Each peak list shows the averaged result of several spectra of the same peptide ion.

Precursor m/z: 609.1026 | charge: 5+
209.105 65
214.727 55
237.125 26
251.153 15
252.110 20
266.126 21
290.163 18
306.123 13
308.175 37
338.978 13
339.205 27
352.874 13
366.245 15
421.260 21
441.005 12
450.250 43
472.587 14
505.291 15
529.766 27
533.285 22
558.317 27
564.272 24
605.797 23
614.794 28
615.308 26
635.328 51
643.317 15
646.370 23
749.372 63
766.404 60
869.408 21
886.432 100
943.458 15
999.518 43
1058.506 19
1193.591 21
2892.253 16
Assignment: HAVIHNQSNGSTYTPLQH(+57.02)IHNGQGAFR [85%]
Elemental formula: C131H197N45O40 | Intensity explained: 71% | Source protein: 2-oxoglutarate dehydrogenase E1 component (sucA, P0AFG3) | Residues: 627-653
Peak labels: y8 886.432; b2 209.105; y7 749.372; y13^2 766.404; y6 635.328; y4 450.250; y9 999.518; b3 308.175; b12-H2O^2 614.794; b5 558.317; internal PLQ 339.205; b10^2 529.766; b11-H2O^2 564.272; internal PLQH(+57.02)I 646.370; internal PLQH(+57.02) 533.285; b4 421.260; y10 1193.591; internal HN 252.110; b10 1058.506; b3-H2O 290.163; internal IH 251.153

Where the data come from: The biological source of the sample is Escherichia coli. Fragmentation method: HCD.